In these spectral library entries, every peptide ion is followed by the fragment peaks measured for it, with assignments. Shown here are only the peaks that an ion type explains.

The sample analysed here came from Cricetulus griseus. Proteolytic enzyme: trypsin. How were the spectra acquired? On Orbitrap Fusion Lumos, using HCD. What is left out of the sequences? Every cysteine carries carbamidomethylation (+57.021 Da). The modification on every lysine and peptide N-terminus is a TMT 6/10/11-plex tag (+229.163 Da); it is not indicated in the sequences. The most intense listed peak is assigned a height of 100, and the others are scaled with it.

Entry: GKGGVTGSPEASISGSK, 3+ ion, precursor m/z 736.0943
199.1079, 6 "int(PE-CO)" | 227.1028, 10 "int(PE)" | 230.1703, 62 "whole tag" | 298.1400, 8 "int(PEA)" | 376.2764, 20 "y1" |
379.7501, 5 "b4^2" | 415.2872, 19 "int(KG)" | 429.2838, 13 "b5^2" | 463.3073, 12 "y2" | 479.8083, 20 "b6^2" |
508.3193, 26 "b7^2" | 520.3299, 29 "y3" | 542.8305, 16 "b8-H2O^2" | 551.8354, 68 "b8^2" | 589.3521, 5 "y4-H2O" |
607.3620, 100 "y4" | 664.8832, 65 "b10^2" | 700.4017, 34 "b11^2" | 720.4465, 26 "y5" | 743.9176, 27 "b12^2" |
758.4918, 7 "b4" | 791.4537, 6 "b13-H2O^2" | 800.4647, 5 "b13^2" | 807.4780, 34 "y6" | 829.5659, 10 "a5" |
857.5615, 8 "b5" | 878.5148, 23 "y7" | 958.6088, 9 "b6" | 989.5521, 7 "y8-H2O" | 1007.5594, 8 "y8" |
1015.6320, 12 "b7" | 1074.6683, 19 "a8" | 1084.6481, 6 "b8-H2O" | 1102.6633, 21 "b8" | 1104.6113, 21 "y9" |
1328.7570, 6 "b10" | 1399.7914, 5 "b11"
Confidence in the match: 0.99

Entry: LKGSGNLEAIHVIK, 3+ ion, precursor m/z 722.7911
209.1395, 12 "int(HV-CO)" | 230.1699, 47 "whole tag" | 237.1344, 12 "int(HV)" | 315.2591, 5 "a1" | 322.1875, 5 "int(AIH)" |
343.2545, 5 "b1" | 350.2187, 6 "int(IHV)" | 363.2473, 24 "y4^2" | 376.2760, 54 "y1" | 489.3598, 80 "y2" |
508.3185, 32 "b6^2" | 564.8608, 24 "b7^2" | 588.4280, 57 "y3" | 629.3818, 88 "b8^2" | 656.3887, 4 "b9-NH3^2" |
664.9005, 100 "b9^2" | 700.5110, 6 "b2" | 717.1176, 4 "precursor-NH3^3" | 725.4870, 41 "y4" | 789.9726, 12 "b11^2" |
838.5722, 6 "y5" | 839.5060, 4 "b12^2" | 909.6087, 7 "y6" | 1015.6298, 8 "b6" | 1038.6514, 5 "y7" |
1100.7208, 6 "a7" | 1128.7156, 5 "b7" | 1229.7618, 5 "a8" | 1257.7576, 27 "b8" | 1300.8004, 7 "a9" |
1328.7943, 31 "b9" | 1413.8835, 6 "a10" | 1441.8766, 23 "b10"
Confidence in the match: 0.99

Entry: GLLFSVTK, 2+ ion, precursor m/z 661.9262
120.0807, 3 "Imm-F" | 230.1702, 100 "whole tag" | 259.1967, 6 "a1" | 287.1918, 30 "b1" | 372.2815, 34 "a2" |
376.2765, 46 "y1" | 400.2759, 61 "b2" | 477.3236, 40 "y2" | 485.3655, 16 "a3" | 513.3605, 60 "b3" |
576.3922, 19 "y3" | 645.4138, 4 "y4-H2O" | 652.9211, 9 "precursor-H2O^2" | 719.4659, 6 "a5" | 729.4499, 11 "b5-H2O" |
747.4606, 48 "b5" | 810.4929, 45 "y5" | 818.5350, 8 "a6" | 828.5190, 9 "b6-H2O" | 846.5291, 24 "b6" |
923.5770, 26 "y6" | 929.5680, 3 "b7-H2O" | 947.5764, 16 "b7" | 1036.6608, 8 "y7"
Confidence in the match: 0.98

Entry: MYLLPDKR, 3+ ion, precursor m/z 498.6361
136.0757, 7 "Imm-Y" | 175.1189, 19 "y1" | 230.1702, 73 "whole tag" | 266.6921, 100 "y2^2" | 333.2161, 6 "a1" |
361.2114, 14 "b1" | 372.7325, 4 "y4^2" | 496.2791, 5 "a2" | 515.3510, 5 "y2-NH3" | 524.2745, 40 "b2" |
532.3775, 8 "y2" | 567.3478, 4 "y7^2" | 609.3640, 8 "a3" | 637.3582, 41 "b3" | 727.4306, 10 "y4-NH3" |
744.4565, 9 "y4" | 750.4427, 16 "b4" | 857.5396, 4 "y5" | 962.5227, 15 "b6"
Confidence in the match: 0.99

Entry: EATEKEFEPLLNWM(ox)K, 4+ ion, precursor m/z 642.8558
120.0809, 8 "Imm-F" | 159.0918, 21 "Imm-W" | 183.1494, 8 "int(PL-CO)" | 211.1443, 6 "int(PL)" | 230.1704, 24 "whole tag" |
331.2186, 3 "a1" | 346.6866, 5 "y3-NH3^2" | 355.2021, 5 "y3^2" | 359.2136, 6 "b1" | 376.2764, 37 "y1" |
430.2501, 4 "b2" | 438.2712, 3 "int(PLLN)" | 459.3129, 34 "y2-CH4SO" | 487.3087, 3 "int(EK)" | 509.3036, 14 "b5^2" |
523.3121, 23 "y2" | 531.2984, 3 "b3" | 564.8194, 2 "b6-H2O^2" | 573.8245, 40 "b6^2" | 645.3923, 16 "y3-CH4SO" |
647.3586, 28 "b7^2" | 660.3407, 5 "b4" | 702.8749, 4 "b8-H2O^2" | 709.3908, 10 "y3" | 711.8795, 100 "b8^2" |
759.4352, 14 "y4-CH4SO" | 760.4061, 34 "b9^2" | 806.4070, 2 "y4-NH3" | 816.9484, 34 "b10^2" | 823.4340, 7 "y4" |
872.5197, 3 "y5-CH4SO" | 873.4908, 5 "b11^2" | 930.5120, 7 "b12^2" | 1422.7499, 5 "b8"
Confidence in the match: 0.99